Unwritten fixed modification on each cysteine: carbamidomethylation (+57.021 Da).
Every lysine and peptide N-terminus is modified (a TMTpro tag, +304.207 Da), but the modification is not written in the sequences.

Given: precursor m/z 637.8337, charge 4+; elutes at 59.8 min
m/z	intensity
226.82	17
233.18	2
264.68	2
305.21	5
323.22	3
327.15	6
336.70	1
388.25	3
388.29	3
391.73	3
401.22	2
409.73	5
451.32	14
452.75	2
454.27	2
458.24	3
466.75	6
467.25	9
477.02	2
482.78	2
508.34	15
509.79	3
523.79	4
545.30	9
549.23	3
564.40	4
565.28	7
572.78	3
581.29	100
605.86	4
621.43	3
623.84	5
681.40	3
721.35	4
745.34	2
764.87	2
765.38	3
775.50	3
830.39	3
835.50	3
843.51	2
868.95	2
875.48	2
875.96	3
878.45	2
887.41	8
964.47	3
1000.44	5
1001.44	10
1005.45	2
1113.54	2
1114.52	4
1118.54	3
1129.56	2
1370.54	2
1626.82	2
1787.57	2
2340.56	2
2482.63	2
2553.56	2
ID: FYRENDPTNSMNPGIGK [0.99]
Modified residues: only the fixed ones
Elemental formula: C99[13C]14H176N26[15N]4O34S
Monoisotopic mass: 2547.3037 Da
Precursor error: +0.8 ppm
Intensity explained: 21%
Cleavages seen: 8 of 16
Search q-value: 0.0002
Measured neutral mass: 2547.306 Da
Residues whose order the peaks leave open: F1-D6, P7-N9, P13-G14
Peaks accounted for: 305.21 = cleaved tag; 388.25 = y5²⁺; 451.32 = y1; 508.34 = y2; 565.28 = b6²⁺; 621.43 = y3; 721.35 = b9²⁺; 764.87 = b10²⁺; 765.38 = b10²⁺ isotope; 775.50 = y5; 830.39 = b11²⁺; 887.41 = b12²⁺; 1129.56 = b6

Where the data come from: Enzyme: trypsin. Instrument | Orbitrap Fusion Lumos.